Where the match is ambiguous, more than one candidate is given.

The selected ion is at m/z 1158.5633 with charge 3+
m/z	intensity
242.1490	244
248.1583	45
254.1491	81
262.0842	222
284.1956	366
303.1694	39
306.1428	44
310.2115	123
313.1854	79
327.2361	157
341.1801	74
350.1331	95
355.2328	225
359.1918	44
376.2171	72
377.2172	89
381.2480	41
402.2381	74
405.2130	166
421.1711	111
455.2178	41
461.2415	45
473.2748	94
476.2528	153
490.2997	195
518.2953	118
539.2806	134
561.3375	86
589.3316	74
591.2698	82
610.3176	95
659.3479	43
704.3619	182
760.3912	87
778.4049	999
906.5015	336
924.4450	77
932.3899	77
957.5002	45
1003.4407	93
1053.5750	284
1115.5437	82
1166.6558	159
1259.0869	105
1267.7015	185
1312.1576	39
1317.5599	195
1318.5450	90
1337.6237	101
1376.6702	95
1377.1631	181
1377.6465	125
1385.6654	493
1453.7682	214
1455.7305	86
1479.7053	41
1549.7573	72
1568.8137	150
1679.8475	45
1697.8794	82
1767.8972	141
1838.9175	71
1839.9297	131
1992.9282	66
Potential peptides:
- LGLAYADPGVSNSSSSEAAQDWTLFKPAAYQTK, 99%
Modified residues: none; Molecular formula: C155H233N39O52; Theoretical neutral mass: 3472.6787 Da; Precursor mass error: -3.1 ppm; Species: Phaeodactylum tricornutum; Precursor neutral mass: 3472.668 Da; Order not shown by the fragments: L1-L3, P8-V10, S11-A18, A19-Q20, T32-K33
Peak identities: 248.1583 is y2 | 376.2171 is y3 | 539.2806 is y4 | 610.3176 is y5 | 341.1801 is y6^2 | 778.4049 is y7 | 906.5015 is y8 | 1053.5750 is y9 | 1166.6558 is y10 | 1267.7015 is y11 | 1453.7682 is y12 | 1568.8137 is y13 | 1767.8972 is y15 | 1259.0869 is y23^2 | 1385.6654 is y26^2 | 284.1956 is b3 | 355.2328 is b4 | 518.2953 is b5 | 589.3316 is b6 | 704.3619 is b7 | 957.5002 is b10 | 359.1918 is y3-NH3 | 760.3912 is y7-H2O | 1679.8475 is y14-NH3 | 1376.6702 is y26-H2O^2 | 1377.1631 is y26-NH3^2 | 327.2361 is a4 | 490.2997 is a5 | 561.3375 is a6 | 242.1490 is int. GLA | 254.1491 is int. PGV | 306.1428 is int. AYA | 350.1331 is int. YAD | 405.2130 is int. GLAY | 421.1711 is int. AYAD

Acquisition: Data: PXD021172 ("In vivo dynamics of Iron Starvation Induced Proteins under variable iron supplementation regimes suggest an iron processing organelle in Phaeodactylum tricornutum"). Organism(s): Phaeodactylum tricornutum. The sample: material: cells. The peptides come from proteins digested with trypsin. Acquisition was done on Q Exactive Plus.